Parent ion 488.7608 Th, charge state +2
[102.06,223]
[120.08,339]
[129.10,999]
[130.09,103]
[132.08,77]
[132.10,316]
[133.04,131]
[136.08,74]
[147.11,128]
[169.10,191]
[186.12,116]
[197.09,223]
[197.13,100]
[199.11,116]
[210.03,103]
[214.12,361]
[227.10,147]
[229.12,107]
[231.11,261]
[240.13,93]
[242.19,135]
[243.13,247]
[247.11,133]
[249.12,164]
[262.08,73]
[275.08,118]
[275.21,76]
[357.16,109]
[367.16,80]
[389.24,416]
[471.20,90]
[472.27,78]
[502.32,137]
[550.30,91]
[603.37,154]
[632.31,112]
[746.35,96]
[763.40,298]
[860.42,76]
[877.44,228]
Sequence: VNC(cam)TIKEL
Est. probability: 99%
Precursor error: +1.2 ppm
Explained intensity: 42%
Cleavages seen: 6 of 7
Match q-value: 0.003
Measured neutral mass: 975.507 Da
Termini: one end was not made by the enzyme
Order taken from the database: K6-E7
Fragment assignments: 132.10 -> y1 +L, 389.24 -> y3 +KE, 502.32 -> y4 +I, 603.37 -> y5 +T, 763.40 -> y6 +C(cam), 877.44 -> y7 +N, 214.12 -> b2 +VN, 243.13 -> y2-18, 860.42 -> y7-17, 197.09 -> b2-17, 186.12 -> a2, 472.27 -> int. TIKE, 102.06 -> immonium E, 133.04 -> immonium C(cam)

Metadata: The sample was prepared from Homo sapiens. Sarkosyl-insoluble filaments were extracted from cortex of individuals with FTLD-TDP Type C and analysed by chymotryptic peptide mass spectrometry. The aim was to identify the proteins that make up the filaments, including ANXA11 together with TDP-43. Runs are STAGE-tip peptide fractions from two individuals. Conditions of this sample: material: prefrontal cortex, sarkosyl-insoluble filament extract; clinical group: FTLD-TDP type C; extract: sarkosyl-insoluble, chymotrypsin digest; fraction: 1. Proteins were proteolysed with chymotrypsin. Peptides were fragmented with HCD and the spectra were recorded on Q Exactive Plus.